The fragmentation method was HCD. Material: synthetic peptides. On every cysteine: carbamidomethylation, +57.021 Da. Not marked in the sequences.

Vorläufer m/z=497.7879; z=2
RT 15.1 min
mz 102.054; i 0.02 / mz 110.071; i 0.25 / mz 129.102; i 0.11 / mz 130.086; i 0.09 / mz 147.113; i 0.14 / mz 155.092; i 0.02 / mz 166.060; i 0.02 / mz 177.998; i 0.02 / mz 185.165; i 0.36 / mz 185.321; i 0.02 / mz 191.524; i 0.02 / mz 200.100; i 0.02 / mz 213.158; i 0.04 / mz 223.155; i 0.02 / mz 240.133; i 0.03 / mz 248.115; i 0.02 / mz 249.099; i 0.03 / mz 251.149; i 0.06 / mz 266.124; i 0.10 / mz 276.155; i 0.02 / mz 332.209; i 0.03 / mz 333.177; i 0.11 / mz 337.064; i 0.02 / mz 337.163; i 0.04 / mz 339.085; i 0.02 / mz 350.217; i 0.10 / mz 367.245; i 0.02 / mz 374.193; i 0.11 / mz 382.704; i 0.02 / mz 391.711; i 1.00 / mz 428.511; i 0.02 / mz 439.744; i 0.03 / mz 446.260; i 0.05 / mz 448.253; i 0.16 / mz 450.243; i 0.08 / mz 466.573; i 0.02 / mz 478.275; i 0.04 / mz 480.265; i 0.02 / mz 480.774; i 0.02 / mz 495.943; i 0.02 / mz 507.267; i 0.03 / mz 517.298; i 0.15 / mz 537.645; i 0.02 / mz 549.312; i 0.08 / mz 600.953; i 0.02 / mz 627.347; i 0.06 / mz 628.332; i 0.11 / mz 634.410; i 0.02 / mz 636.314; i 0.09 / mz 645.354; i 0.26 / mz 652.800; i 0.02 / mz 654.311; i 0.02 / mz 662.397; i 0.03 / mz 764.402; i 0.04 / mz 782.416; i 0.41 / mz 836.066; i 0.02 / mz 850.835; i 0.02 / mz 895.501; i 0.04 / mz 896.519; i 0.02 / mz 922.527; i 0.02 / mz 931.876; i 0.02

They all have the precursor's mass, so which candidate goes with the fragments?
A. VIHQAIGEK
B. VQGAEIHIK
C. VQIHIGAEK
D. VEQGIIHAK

VIHQAIGEK (A). The number of matched b and y ions is 15 for A, 3 for B, 6 for C and 3 for D.

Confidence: 0.99
Annotation:
147.113,y1
276.155,y2
333.177,y3
446.260,y4
517.298,y5
645.354,y6
782.416,y7
391.711,y7^2
895.501,y8
448.253,y8^2
213.158,b2
350.217,b3
478.275,b4
549.312,b5
662.397,b6
129.102,y1-18
130.086,y1-17
627.347,y6-18
628.332,y6-17
764.402,y7-18
382.704,y7-18^2
439.744,y8-17^2
332.209,b3-18
185.165,a2
223.155,IH-28 internal
251.149,IH internal
266.124,HQ internal
337.163,HQA internal
450.243,IHQA internal
102.054,immonium E
110.071,immonium H